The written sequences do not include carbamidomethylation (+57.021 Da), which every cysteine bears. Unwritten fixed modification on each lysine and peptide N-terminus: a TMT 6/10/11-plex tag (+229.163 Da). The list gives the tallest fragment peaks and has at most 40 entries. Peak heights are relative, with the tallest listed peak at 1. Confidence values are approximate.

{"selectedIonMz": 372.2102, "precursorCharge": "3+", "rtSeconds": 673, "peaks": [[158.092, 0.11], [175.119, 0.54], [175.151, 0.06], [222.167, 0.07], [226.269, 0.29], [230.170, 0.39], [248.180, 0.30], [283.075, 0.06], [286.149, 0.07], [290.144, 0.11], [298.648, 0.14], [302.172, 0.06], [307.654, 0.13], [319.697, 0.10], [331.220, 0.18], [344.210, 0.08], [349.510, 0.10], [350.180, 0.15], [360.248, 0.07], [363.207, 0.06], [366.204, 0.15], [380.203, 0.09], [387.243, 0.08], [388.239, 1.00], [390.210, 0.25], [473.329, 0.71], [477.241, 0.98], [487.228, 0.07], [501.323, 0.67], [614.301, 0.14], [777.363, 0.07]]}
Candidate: TGIHSSQR
Est. probability: 0.99
PTMs: only the fixed ones | Molecular formula: C43[13C]4H80N15[15N]O15 | Precursor mass error: -0.5 ppm | Explained intensity: 78% | Bond coverage: 6 of 7 | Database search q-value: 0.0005 | Taxon: Homo sapiens | Measured neutral mass: 1113.609 Da | Residues whose order the peaks leave open: S6-Q7
Peak annotations: 158.09 y1-NH3+ | 175.12 y1+ | 230.17 cleaved tag | 286.15 y2-NH3+ | 298.65 y5-H2O++ | 307.65 y5++ | 319.70 b4++ | 331.22 b1+ | 360.25 a2+ | 363.21 b5++ | 366.20 p-H2O+++ | 388.24 b2+ | 390.21 y3+ | 473.33 a3+ | 477.24 y4+ | 501.32 b3+ | 614.30 y5+

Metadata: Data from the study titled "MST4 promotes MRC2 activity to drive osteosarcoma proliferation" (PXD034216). Organism of origin: Homo sapiens. Recorded for this sample: strain: SaOS-2; material: osteosarcoma cells; tmt mix: MST4 overexpression and empty vector control, three replicates each. The sample was digested using trypsin. Acquisition details: instrument Orbitrap Fusion, fragmentation HCD.